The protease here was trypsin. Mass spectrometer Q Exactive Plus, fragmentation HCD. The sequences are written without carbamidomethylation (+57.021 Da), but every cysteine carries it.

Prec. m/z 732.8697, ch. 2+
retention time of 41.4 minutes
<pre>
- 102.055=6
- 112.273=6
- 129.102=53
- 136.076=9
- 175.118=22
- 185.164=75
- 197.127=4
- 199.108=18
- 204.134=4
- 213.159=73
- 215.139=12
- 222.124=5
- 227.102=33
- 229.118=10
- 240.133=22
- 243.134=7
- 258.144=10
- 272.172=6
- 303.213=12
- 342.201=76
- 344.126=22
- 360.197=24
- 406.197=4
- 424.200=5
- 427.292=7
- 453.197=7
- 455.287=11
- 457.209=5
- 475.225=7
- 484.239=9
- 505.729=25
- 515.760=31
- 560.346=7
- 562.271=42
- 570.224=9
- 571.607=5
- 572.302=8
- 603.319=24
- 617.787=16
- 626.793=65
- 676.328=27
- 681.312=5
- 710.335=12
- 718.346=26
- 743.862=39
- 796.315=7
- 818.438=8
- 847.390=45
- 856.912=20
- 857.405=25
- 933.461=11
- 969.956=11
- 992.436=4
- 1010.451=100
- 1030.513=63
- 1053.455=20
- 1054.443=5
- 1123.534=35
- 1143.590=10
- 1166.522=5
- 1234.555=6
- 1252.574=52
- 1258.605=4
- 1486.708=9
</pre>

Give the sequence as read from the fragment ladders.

Since the precursor at m/z 732.8697 has charge 2+, its neutral mass is 1463.725 Da.

y series (read from the C-terminus; start 19.018, water plus a proton):
y1 175.118: +156.100 = R
y3 360.197: +185.079 = possibly A + N, or G + Q (order not shown)
y4 475.225: +115.028 = D
y5 603.319: +128.094 = K
y6 718.346: +115.027 = D
y7 847.390: +129.044 = E
y8 1010.451: +163.061 = Y
y9 1123.534: +113.083 = L/I
y10 1252.574: +129.040 = E
Taking the last y ion from MH+ leaves 212.16 = possibly L/I + V (order not shown)

Reading the b ions from the N-terminus, with a proton (1.007) as the start:
b2 213.159: +212.152 = possibly L/I + V (order not shown)
b3 342.201: +129.042 = E
b4 455.287: +113.086 = L/I

That gives <gap 212.152>ELYEDKD<gap 185.079>R; these steps do not settle the rest. Leu and Ile weigh the same, so both are written L.

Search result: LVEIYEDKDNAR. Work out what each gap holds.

212.152 Da is LV, whose residues add up to 212.152.
185.079 Da is NA, whose residues add up to 185.080.
Peptide mass: 1463.726 Da (calculated).

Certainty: 99%
Fragment assignments: immonium E = 102.055, immonium Y = 136.076, y1 = 175.118, a2 = 185.164, b2 = 213.159, internal EI-CO = 215.139, internal VE = 229.118, internal EI = 243.134, b3 = 342.201, y3 = 360.197, internal EIY = 406.197, y7 2+ = 424.200, a4 = 427.292, b4 = 455.287, y4-H2O = 457.209, y4 = 475.225, y8 2+ = 505.729, y9 2+ = 562.271, y5 = 603.319, y10-H2O 2+ = 617.787, y10 2+ = 626.793, y11 2+ = 676.328, y6 = 718.346, y7 = 847.390, y8-H2O = 992.436, y8 = 1010.451, y9 = 1123.534, y10 = 1252.574